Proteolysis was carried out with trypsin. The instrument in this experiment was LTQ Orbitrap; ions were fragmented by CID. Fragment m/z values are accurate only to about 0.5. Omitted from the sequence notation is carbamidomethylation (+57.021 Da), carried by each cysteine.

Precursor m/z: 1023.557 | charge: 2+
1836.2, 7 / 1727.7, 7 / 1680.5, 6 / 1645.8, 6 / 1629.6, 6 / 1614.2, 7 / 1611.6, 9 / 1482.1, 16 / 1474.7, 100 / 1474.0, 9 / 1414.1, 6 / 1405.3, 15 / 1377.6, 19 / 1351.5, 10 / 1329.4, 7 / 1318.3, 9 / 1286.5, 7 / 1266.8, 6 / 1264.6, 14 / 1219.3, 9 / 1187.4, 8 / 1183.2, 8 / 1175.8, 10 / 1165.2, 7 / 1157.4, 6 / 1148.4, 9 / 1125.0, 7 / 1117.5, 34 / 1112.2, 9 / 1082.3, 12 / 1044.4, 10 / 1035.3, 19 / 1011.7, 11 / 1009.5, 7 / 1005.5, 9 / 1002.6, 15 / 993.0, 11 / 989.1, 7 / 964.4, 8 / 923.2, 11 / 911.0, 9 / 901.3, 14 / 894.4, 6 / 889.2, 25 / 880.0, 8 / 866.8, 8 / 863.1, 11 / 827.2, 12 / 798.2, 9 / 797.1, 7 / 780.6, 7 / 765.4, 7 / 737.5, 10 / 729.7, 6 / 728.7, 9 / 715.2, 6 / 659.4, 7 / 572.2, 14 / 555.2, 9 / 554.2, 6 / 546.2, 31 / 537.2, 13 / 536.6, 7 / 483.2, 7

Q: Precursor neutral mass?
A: Subtract 1.00728 from the m/z and multiply the result by 2: 2045.099 Da.

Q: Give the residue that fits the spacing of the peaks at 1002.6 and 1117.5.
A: Delta = 114.9; match: aspartate (D) (residue mass 115.0).

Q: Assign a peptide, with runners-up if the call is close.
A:
1. LSISGNPLFDIETIELER	fairly high

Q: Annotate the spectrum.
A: y4+ = 546.2, y5+ = 659.4, y8+ = 1002.6, y9+ = 1117.5, y10+ = 1264.6, y11+ = 1377.6, y12+ = 1474.7, y14+ = 1645.8, y15++ = 866.8, b6+ = 572.2, b10+ = 1044.4, b11+ = 1157.4, b12+ = 1286.5, b6-H2O+ = 554.2, b6-NH3+ = 555.2, b8-NH3+ = 765.4

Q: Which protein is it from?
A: Probable nicotinate-nucleotide adenylyltransferase (nadD, A0A2T5IR34), residues 91 to 108.